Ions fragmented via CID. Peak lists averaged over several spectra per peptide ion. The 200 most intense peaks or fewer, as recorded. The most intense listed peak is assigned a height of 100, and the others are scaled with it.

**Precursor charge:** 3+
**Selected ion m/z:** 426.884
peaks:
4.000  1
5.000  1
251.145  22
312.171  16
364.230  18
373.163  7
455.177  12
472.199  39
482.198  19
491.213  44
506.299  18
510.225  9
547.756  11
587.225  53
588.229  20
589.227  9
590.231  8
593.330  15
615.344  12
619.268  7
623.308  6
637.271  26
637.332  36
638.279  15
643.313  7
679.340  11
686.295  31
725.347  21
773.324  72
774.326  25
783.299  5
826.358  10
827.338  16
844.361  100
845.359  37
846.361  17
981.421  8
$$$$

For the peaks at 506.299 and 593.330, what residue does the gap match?
The interval measures 87.031 and matches serine (S), residue mass 87.032.

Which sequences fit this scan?
ALLHASVDC(cam)HR
Assignment confidence: confident, 99%
Also possible: none

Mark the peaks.
844.361 → y7
773.324 → y6
587.225 → y4
491.213 → y8²⁺
472.199 → y3
845.359 → y7 iso1
686.295 → y5
774.326 → y6 iso1
251.145 → internal LH
588.229 → y4 iso1
482.198 → y8-H2O²⁺
364.230 → internal LLH
506.299 → b5
846.361 → y7 iso2
827.338 → y7-NH3
312.171 → y2
593.330 → b6
455.177 → y3-NH3
547.756 → y9²⁺
826.358 → y7-H2O
589.227 → y4 iso2
981.421 → y8
373.163 → internal ASVD